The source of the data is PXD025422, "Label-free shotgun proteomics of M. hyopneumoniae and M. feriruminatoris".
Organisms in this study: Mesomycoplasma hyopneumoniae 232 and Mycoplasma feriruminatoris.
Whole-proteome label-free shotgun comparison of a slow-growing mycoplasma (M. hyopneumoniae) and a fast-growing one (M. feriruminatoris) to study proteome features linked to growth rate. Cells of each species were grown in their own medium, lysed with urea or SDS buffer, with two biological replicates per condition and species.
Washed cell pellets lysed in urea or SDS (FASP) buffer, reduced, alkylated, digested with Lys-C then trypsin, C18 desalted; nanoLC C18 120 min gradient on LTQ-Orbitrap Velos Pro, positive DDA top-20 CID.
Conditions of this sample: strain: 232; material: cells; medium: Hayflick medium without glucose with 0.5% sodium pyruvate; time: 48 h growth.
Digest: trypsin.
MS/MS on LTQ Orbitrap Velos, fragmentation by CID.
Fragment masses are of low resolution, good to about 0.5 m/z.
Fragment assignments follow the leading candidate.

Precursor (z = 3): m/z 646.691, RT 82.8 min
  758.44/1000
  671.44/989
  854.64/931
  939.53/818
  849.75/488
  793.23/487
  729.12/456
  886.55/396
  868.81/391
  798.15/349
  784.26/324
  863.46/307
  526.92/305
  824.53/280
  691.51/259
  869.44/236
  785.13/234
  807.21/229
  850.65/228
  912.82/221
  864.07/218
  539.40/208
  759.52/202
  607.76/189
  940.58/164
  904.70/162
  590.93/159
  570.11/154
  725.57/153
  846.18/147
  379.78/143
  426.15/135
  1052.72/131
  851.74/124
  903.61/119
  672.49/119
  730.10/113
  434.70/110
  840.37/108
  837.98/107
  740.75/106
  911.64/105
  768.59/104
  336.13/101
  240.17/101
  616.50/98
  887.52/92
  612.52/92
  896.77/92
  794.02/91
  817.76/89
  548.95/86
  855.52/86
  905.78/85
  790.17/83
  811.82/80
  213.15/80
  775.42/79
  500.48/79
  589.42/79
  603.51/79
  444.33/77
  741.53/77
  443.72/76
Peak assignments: y7 758.44, y6 671.44, y16-H2O++ 854.64, b9 939.53, y8 886.55, y16++ 863.46, b10++ 526.92, b8 824.53, y13-H2O++ 691.51, y8-NH3 869.44, y15++ 807.21, b5 539.40, y7 M+1 759.52, b9 M+1 940.58, b11++ 590.93, b7 725.57, y7++ 379.78, b10 1052.72, y6 M+1 672.49, y8 M+1 887.52, b17++ 896.77, y10-H2O++ 548.95, b2 213.15, y9++ 500.48, y8++ 443.72
Match: IVINVDAVDIQSPELNAK [0.99]
Modifications: none; Molecular formula: C85H144N22O29; Theoretical neutral mass: 1937.0470 Da; Share of listed intensity explained: 54%; Backbone bonds with an ion: 10 of 17; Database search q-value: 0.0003; Protein: Small ribosomal subunit protein uS3 (rpsC, Q601K8); Position in protein: 101-118; Organism: Mesomycoplasma hyopneumoniae; Residues the ladder does not order: I1-V2, N4-V5, D6-A7, P13-A17